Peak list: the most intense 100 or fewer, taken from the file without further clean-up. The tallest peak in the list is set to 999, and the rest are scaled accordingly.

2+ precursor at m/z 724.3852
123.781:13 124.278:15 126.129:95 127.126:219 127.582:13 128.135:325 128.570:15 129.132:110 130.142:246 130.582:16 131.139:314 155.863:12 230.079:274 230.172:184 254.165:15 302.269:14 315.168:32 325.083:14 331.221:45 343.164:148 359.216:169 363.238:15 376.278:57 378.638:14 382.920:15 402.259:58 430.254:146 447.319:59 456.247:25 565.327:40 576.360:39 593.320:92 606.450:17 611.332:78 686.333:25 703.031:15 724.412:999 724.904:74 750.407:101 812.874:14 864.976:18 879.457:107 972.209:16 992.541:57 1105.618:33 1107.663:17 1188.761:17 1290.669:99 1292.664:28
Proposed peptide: DNILIEC[Propionamide]EAK[TMT6plex] - 99%
Theoretical neutral mass: 1446.7591 Da
Explained intensity: 53%
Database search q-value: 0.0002
Protein match: Neurofascin (Nfasc, Q810U3)
Position in protein: 57-66
Organism: Mus musculus
Measured neutral mass: 1446.756 Da
Residues whose order the peaks leave open: D1-N2
Identified fragments:
tag reporter: 126.13
tag reporter: 127.13
tag reporter: 128.14
tag reporter: 129.13
tag reporter: 130.14
tag reporter: 131.14
b2: 230.08
whole tag: 230.17
a3: 315.17
b3: 343.16
y1: 376.28
y2: 447.32
b4: 456.25
y3: 576.36
y4: 750.41
y5: 879.46
y6: 992.54
y7: 1105.62

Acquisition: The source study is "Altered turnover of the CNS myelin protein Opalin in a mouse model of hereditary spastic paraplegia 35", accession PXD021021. Organism(s): Mus musculus. Experimental condition: material: brain myelin; mixed conditions: wild type and FA2H knockout at 6, 13 and 17 months. Digested with trypsin. The mass spectrometer used for acquisition was LTQ Orbitrap Velos. Fragments with a clear isotope pattern were recalculated as singly charged ions.